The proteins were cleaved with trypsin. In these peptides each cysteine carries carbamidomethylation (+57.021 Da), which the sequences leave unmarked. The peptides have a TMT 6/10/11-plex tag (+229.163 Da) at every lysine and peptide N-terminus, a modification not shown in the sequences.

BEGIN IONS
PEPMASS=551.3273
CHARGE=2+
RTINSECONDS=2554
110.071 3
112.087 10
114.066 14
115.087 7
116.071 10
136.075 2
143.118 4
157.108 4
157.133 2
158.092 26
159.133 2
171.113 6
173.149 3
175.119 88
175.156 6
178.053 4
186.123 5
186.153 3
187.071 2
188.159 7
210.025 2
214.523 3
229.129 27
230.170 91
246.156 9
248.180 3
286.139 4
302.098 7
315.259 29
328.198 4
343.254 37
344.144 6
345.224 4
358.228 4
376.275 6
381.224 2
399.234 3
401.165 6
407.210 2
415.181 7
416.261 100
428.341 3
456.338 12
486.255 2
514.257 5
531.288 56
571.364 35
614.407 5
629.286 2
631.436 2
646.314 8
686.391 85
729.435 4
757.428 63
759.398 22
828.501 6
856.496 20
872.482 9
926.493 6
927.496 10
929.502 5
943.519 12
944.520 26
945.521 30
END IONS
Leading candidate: IIDDAVAR, very strong
Theoretical neutral mass: 1100.6393 Da
Share of listed intensity explained: 80%
Bond coverage: 7 of 7
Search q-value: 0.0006
Neutral mass: 1100.640 Da
Interpreted peaks:
- 112.087: imm. R-NH3
- 143.118: int AV-CO
- 157.108: y1-H2O+
- 158.092: y1-NH3+
- 171.113: int AV
- 175.119: y1+
- 187.071: int DA
- 229.129: y2-NH3+
- 230.170: intact tag
- 246.156: y2+
- 286.139: int DAV
- 302.098: int DDA
- 315.259: a1+
- 328.198: y3-NH3+
- 343.254: b1+
- 344.144: int IDD
- 345.224: y3+
- 399.234: y4-NH3+
- 401.165: int DDAV
- 415.181: int IDDA
- 416.261: y4+
- 428.341: a2+
- 456.338: b2+
- 514.257: y5-NH3+
- 531.288: y5+
- 571.364: b3+
- 629.286: y6-NH3+
- 646.314: y6+
- 686.391: b4+
- 729.435: a5+
- 757.428: b5+
- 759.398: y7+
- 828.501: a6+
- 856.496: b6+